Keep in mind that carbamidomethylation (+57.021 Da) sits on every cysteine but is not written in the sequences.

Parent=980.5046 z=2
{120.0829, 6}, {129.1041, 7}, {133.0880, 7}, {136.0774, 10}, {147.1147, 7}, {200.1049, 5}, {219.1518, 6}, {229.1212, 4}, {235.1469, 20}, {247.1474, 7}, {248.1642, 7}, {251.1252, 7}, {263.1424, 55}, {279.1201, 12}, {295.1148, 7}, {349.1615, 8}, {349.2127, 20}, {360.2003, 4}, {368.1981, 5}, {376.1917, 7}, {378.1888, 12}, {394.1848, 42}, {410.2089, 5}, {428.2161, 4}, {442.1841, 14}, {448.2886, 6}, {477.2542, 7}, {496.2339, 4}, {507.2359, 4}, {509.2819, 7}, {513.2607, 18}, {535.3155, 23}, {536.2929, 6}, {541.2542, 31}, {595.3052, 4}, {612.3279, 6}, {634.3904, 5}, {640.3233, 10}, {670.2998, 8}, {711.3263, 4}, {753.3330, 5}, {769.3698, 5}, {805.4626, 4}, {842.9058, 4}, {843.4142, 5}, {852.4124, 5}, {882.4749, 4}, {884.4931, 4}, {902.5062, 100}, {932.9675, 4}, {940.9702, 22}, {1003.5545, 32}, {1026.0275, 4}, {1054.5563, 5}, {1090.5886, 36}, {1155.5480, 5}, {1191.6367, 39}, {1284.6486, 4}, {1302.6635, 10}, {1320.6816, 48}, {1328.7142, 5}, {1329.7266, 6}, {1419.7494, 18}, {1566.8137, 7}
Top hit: VYMFVETSTPGNVSVTTK 99%
Calculated monoisotopic mass: 1958.9659 Da
Matched intensity: 82%
Bonds covered: 14 of 17
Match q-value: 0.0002
Source protein: Peptidase (CNY62_04240, A0A1D2LLK9)
Taxon: Brochothrix thermosphacta
Precursor neutral mass: 1958.995 Da
Labelled peaks: 120.0829 is imm(F), 129.1041 is y1-H2O, 136.0774 is imm(Y), 147.1147 is y1, 219.1518 is internal FV-CO, 229.1212 is internal VE, 235.1469 is a2, 247.1474 is internal FV, 248.1642 is y2, 251.1252 is internal MF-CO, 263.1424 is b2, 279.1201 is internal MF, 295.1148 is internal YM, 349.2127 is y3, 368.1981 is internal PGNV, 376.1917 is internal FVE, 378.1888 is internal MFV, 394.1848 is b3, 442.1841 is internal YMF, 507.2359 is internal MFVE, 513.2607 is a4, 535.3155 is y5, 541.2542 is b4, 612.3279 is a5, 634.3904 is y6, 640.3233 is b5, 769.3698 is b6, 852.4124 is b7-H2O, 884.4931 is y9-H2O, 902.5062 is y9, 1003.5545 is y10, 1090.5886 is y11, 1155.5480 is b10, 1191.6367 is y12, 1302.6635 is y13-H2O, 1320.6816 is y13, 1419.7494 is y14, 1566.8137 is y15

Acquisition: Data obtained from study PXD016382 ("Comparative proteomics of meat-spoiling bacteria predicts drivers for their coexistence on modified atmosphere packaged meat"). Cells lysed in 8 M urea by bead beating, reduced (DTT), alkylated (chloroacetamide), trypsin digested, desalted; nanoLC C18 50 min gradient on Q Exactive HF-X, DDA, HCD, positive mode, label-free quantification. The sample: material: bacterial cells; medium: meat simulation medium; time: exponential growth phase. The enzyme used for digestion was trypsin. Spectra were acquired by HCD fragmentation; the instrument was Q Exactive HF-X.